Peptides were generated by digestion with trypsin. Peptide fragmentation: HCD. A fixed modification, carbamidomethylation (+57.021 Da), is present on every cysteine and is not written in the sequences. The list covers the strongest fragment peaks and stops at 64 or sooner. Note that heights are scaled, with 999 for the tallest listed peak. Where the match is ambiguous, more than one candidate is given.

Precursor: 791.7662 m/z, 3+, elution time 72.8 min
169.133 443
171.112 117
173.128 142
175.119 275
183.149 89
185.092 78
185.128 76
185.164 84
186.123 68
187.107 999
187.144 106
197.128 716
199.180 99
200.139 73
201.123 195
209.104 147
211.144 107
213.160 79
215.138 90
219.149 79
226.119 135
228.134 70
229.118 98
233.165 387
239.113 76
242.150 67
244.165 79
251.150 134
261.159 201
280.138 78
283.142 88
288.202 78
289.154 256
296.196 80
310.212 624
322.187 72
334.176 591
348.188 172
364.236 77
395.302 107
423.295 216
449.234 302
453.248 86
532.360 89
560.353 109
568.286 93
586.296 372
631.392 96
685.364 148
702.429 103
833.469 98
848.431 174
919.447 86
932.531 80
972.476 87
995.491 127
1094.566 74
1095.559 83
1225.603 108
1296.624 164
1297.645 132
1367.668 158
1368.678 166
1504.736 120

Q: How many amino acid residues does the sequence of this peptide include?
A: The peptide has 22 residues.

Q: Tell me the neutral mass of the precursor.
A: Neutral mass = 3 × (m/z − 1.00728) = 2372.277 Da.

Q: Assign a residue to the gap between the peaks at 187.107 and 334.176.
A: Difference 147.069, in line with phenylalanine (F) (residue mass 147.068).

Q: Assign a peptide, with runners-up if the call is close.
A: SVFLPVLLHAAMVFYVHTGSGK, probability 99%

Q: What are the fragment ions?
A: 187.107 [b(2)], 310.212 [int LPV], 334.176 [b(3)], 586.296 [y(6)], 449.234 [y(5)], 423.295 [int LPVL], 848.431 [y(8)], 348.188 [y(4)], 1368.678 [y(13) isotope], 1296.624 [y(12)], 1367.668 [y(13)], 685.364 [y(7)], 995.491 [y(9)], 1504.736 [y(14)], 560.353 [int PVLLH], 1225.603 [y(11)], 631.392 [int PVLLHA], 568.286 [y(6)-H2O], 280.138 [int HAA], 364.236 [int LLH], 1094.566 [y(10)], 322.187 [int LHA], 186.123 [y(2)-H2O]